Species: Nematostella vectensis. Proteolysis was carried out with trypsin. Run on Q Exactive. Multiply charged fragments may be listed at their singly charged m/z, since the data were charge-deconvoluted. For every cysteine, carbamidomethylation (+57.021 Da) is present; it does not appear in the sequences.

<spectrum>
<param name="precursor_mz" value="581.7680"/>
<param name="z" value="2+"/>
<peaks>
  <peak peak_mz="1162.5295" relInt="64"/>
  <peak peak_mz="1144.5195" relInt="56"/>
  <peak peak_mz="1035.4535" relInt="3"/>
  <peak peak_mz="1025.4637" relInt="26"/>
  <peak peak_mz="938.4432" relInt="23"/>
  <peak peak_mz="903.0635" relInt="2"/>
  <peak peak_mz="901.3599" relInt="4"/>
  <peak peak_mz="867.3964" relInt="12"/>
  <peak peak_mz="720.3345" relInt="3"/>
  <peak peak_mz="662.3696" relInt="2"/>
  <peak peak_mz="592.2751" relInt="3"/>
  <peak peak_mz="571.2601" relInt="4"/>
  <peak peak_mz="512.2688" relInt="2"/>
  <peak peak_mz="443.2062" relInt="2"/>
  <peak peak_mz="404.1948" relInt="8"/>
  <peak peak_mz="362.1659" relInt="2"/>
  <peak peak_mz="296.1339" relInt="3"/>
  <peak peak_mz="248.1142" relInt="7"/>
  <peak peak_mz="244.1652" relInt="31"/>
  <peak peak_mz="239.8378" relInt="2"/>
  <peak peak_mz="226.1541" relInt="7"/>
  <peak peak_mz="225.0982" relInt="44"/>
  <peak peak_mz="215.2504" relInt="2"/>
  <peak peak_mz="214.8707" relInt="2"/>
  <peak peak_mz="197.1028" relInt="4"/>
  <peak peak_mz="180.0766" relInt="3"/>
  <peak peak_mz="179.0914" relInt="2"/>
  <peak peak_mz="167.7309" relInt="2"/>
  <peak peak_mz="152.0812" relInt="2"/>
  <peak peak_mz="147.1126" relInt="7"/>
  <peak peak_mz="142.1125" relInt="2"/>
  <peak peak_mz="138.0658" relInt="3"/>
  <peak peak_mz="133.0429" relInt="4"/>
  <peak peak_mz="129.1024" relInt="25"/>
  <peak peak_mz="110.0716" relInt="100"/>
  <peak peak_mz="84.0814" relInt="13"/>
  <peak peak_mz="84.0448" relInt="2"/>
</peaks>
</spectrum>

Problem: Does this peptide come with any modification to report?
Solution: No, nothing to report.

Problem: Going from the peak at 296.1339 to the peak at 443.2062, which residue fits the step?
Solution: The distance between the peaks is 147.0723, which fits the residue mass of phenylalanine (F), 147.0684.

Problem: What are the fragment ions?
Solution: 147.1126 is y1, 244.1652 is y2, 404.1948 is y3, 592.2751 is y5, 720.3345 is y6, 867.3964 is y7, 938.4432 is y8, 1025.4637 is y9, 225.0982 is b2, 296.1339 is b3, 443.2062 is b4, 571.2601 is b5, 129.1024 is y1-H2O, 226.1541 is y2-H2O, 901.3599 is b8-H2O, 197.1028 is a2, 1162.5295 is prec, 84.0448 is immonium Q-NH3, 84.0814 is immonium K-NH3, 110.0716 is immonium H, 133.0429 is immonium C(cam)

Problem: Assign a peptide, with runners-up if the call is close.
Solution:
1. HSAFQSTCPK [almost certain, 99%]

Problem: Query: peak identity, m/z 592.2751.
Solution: m/z 592.2751, ion y5, the last 5 residues (STCPK), charge 1+.

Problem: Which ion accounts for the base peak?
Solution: That peak, m/z 110.0716, is immonium H: the immonium ion of histidine.

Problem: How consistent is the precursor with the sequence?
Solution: theoretical_mz=581.7691; error=-1.9 ppm.